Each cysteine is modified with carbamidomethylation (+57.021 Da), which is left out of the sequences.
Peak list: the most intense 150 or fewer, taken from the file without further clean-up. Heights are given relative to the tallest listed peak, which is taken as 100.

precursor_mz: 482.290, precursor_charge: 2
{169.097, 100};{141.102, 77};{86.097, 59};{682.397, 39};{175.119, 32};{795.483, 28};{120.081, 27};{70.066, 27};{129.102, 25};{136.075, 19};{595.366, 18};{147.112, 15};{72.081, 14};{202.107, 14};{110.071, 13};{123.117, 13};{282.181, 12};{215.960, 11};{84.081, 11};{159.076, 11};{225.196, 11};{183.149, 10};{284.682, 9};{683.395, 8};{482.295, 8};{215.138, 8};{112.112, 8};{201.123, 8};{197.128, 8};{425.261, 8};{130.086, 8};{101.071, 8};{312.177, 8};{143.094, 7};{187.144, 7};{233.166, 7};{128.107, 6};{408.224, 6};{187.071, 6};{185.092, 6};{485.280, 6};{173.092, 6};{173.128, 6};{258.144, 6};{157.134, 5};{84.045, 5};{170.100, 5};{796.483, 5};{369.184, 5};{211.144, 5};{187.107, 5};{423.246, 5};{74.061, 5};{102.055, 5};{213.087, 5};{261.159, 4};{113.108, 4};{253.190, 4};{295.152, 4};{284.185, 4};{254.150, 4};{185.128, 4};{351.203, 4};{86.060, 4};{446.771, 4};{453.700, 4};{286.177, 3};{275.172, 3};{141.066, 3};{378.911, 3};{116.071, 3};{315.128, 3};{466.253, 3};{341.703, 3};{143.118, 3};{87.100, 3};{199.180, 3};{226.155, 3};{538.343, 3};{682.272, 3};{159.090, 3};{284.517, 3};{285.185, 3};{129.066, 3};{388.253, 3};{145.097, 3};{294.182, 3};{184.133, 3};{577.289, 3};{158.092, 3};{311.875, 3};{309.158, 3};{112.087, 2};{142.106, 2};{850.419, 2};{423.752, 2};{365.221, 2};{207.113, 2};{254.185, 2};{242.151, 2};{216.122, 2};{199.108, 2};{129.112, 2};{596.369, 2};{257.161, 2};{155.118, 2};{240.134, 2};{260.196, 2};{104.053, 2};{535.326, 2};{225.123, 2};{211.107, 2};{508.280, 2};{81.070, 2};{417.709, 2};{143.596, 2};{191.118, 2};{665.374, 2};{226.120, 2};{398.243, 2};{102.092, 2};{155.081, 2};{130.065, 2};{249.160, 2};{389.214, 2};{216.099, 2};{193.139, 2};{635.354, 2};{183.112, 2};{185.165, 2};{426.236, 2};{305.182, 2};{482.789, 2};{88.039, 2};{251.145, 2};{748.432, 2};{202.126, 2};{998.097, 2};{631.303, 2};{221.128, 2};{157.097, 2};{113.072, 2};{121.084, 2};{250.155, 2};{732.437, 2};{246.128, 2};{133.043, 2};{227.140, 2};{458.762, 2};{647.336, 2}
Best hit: [Delta:H(2)C(2)]-AALSGLLHR (65%); none of these (35%)
Peak labels: 70.066 -> a1, 86.097 -> L/I immonium, 87.100 -> L/I immonium+i, 110.071 -> H immonium, 112.087 -> R-17 immonium, 129.112 -> R immonium, 141.102 -> a2, 142.106 -> a2+i, 157.134 -> int AL-28, 158.092 -> y1-17, 169.097 -> b2, 170.100 -> b2+i, 173.128 -> int LS-28, 175.119 -> y1, 183.112 -> int LS-18, 185.128 -> int AL, 201.123 -> int LS, 202.126 -> int LS+i, 240.134 -> int LSG-18, 254.185 -> a3, 258.144 -> int LSG, 282.181 -> b3, 295.152 -> y2-17, 312.177 -> y2, 341.703 -> y6^2, 351.203 -> b4-18, 398.243 -> y7^2, 408.224 -> b5-18, 425.261 -> y3, 426.236 -> b5, 538.343 -> y4, 595.366 -> y5, 596.369 -> y5+i, 665.374 -> y6-17, 682.397 -> y6, 683.395 -> y6+i, 795.483 -> y7, 796.483 -> y7+i

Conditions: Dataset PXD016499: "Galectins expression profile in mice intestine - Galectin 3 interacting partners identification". The sample derives from Mus musculus. Enzymatic digestion was performed using trypsin. Frag. method: HCD.